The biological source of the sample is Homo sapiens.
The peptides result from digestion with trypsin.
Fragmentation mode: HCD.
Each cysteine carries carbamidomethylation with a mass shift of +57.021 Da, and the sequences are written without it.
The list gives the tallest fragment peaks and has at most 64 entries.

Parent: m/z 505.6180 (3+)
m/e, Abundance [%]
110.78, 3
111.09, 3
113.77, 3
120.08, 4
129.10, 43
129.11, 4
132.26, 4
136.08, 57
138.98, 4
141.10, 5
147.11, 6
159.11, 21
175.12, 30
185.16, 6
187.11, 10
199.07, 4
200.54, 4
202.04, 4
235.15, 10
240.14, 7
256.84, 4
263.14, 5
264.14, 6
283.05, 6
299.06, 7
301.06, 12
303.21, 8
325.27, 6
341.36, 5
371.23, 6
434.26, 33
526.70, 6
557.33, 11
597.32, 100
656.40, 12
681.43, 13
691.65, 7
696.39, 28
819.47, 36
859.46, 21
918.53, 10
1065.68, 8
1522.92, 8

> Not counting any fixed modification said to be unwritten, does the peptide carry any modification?
The answer is no.

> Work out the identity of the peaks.
y1 +R at 175.12 | y2 +K at 303.21 | y3 +M at 434.26 | y4 +Y at 597.32 | y5 +V at 696.39 | y6 +Y at 859.46 | b2 +VS at 187.11 | b5 +EKI at 557.33 | b6 +V at 656.40 | b7 +Y at 819.47 | b8 +V at 918.53 | a2 at 159.11 | int(VY-CO) at 235.15 | int(VY) at 263.14 | int(EKI) at 371.23 | imm. Y at 136.08

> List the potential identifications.
VSEKIVYVYMKR
Assignment confidence: firm

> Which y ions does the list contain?
y1, y2, y3, y4, y5 and y6.

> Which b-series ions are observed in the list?
b2, b5, b6, b7 and b8.

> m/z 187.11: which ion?
m/z 187.11 corresponds to b2, i.e. the first 2 residues (VS), charge 1+.

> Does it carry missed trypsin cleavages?
missed=2; after K4 and K11.